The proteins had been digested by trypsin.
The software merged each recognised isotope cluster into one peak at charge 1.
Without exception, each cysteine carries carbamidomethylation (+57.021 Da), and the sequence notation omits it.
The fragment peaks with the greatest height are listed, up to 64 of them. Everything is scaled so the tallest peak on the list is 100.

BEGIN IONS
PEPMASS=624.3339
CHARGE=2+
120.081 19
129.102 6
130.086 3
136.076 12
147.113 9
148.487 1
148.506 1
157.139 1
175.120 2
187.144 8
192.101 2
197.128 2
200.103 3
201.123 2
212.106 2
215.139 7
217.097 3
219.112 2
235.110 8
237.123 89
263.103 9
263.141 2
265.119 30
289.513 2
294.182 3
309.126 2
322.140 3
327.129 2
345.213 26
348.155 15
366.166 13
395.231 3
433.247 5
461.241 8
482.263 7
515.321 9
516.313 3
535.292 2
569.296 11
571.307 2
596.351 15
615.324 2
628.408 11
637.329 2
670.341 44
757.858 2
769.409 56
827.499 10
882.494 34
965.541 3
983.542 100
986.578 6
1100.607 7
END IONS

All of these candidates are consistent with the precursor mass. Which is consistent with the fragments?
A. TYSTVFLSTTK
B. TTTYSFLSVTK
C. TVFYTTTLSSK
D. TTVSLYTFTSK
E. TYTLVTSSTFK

E
Count of matched b and y ions: 3 for A, 1 for B, 2 for C, 2 for D and 11 for E.

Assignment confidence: probable
Fragment annotation: y1 147.113, y2 294.182, y3 395.231, y4 482.263, y5 569.296, y6 670.341, y7 769.409, y8 882.494, y9 983.542, b2 265.119, b3 366.166, y1-H2O 129.102, y1-NH3 130.086, y9-H2O 965.541, b3-H2O 348.155, b4-H2O 461.241, a2 237.123, precursor-H2O^2 615.324, int TL-CO 187.144, int TL-H2O 197.128, int VT 201.123, int TL 215.139, F immonium 120.081, Y immonium 136.076